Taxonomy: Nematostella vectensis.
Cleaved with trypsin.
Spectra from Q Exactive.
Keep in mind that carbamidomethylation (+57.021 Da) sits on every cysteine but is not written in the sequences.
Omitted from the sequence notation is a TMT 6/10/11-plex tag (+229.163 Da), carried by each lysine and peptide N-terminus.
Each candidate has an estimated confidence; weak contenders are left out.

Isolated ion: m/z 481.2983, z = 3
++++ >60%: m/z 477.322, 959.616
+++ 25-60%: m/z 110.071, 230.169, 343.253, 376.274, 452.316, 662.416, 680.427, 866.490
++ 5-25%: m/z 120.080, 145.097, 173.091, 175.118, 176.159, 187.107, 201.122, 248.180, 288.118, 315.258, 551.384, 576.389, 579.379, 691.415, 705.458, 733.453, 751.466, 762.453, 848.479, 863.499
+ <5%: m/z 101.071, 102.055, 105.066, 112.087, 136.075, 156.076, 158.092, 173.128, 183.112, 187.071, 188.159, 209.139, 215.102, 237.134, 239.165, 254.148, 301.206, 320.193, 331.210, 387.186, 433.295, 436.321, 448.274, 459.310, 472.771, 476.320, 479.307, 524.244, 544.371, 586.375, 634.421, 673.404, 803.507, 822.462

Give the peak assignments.
376.274 y1 +K
477.322 y2 +T
239.165 y2(2+)
576.389 y3 +V
691.415 y4 +D
762.453 y5 +A
863.499 y6 +T
343.253 b1 +I
579.379 b3 +HV
680.427 b4 +T
751.466 b5 +A
866.490 b6 +D
459.310 y2-18
673.404 y4-18
662.416 b4-18
733.453 b5-18
848.479 b6-18
315.258 a1
452.316 a2
551.384 a3
145.097 internal TA-28
173.091 internal TA
173.128 internal VT-28
183.112 internal VT-18
187.071 internal AD
187.107 internal DV-28
201.122 internal VT
209.139 internal HV-28
215.102 internal DV
237.134 internal HV
288.118 internal TAD
387.186 internal VTAD
110.071 Imm-H
230.169 whole tag

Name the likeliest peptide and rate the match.
IHVTADVTK
Confidence: 0.99
Alternative assignments: none

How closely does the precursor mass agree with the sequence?
Theory gives m/z 481.2975; the error is then +1.7 ppm.

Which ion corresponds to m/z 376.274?
The peak at m/z 376.274 belongs to y1, i.e. the last residue (K), charge 1+.

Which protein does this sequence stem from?
Peptidase M16 C-terminal domain-containing protein (NEMVEDRAFT_v1g246739, A7SQB7), residues 781 to 789.

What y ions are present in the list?
y1, y2, y3, y4, y5 and y6.